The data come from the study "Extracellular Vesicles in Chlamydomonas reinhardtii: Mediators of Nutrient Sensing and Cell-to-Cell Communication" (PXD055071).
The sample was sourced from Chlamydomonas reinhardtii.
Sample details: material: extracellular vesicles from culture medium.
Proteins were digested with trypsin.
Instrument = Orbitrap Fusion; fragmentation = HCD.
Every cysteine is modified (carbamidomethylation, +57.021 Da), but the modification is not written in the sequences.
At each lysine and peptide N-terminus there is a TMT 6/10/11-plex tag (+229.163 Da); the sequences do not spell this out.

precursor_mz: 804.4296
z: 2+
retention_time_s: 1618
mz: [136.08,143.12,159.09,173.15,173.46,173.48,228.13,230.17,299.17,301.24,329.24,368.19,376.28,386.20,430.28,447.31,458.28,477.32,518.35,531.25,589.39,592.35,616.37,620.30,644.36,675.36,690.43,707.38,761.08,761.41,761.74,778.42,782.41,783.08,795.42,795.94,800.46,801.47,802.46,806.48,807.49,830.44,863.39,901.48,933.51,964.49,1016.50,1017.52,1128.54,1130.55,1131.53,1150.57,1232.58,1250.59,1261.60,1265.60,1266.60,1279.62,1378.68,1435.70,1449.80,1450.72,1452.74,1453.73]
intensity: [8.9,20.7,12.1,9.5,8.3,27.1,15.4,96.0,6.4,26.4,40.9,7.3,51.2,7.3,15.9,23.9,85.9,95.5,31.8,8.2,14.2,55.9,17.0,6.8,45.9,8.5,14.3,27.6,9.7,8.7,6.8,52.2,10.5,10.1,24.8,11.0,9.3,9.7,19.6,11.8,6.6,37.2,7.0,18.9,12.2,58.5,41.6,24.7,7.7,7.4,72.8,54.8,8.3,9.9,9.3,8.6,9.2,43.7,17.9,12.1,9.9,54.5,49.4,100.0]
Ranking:
1) VEWWADDTK (confident)
PTMs: only the fixed ones; Elemental formula: C69[13C]8H112N14[15N]2O21; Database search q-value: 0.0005; Protein match: Pherophorin domain-containing protein (CHLRE_09g404201v5, A0A2K3DCL5); Position in protein: 1227-1235; Measured neutral mass: 1606.845 Da; Order not fixed by the main ion series: none
Explained peaks: {"y1": 376.28, "y2": 477.32, "y3": 592.35, "y4": 707.38, "y5": 778.42, "y6": 964.49, "y7": 1150.57, "y8": 1279.62, "b1": 329.24, "b2": 458.28, "b3": 644.36, "b4": 830.44, "b5": 901.48, "b6": 1016.50, "b7": 1131.53, "b8": 1232.58, "y8-H2O": 1261.60, "a1": 301.24, "a2": 430.28, "a3": 616.37, "p-H2O^2": 795.42, "Imm-W": 159.09, "cleaved tag": 230.17}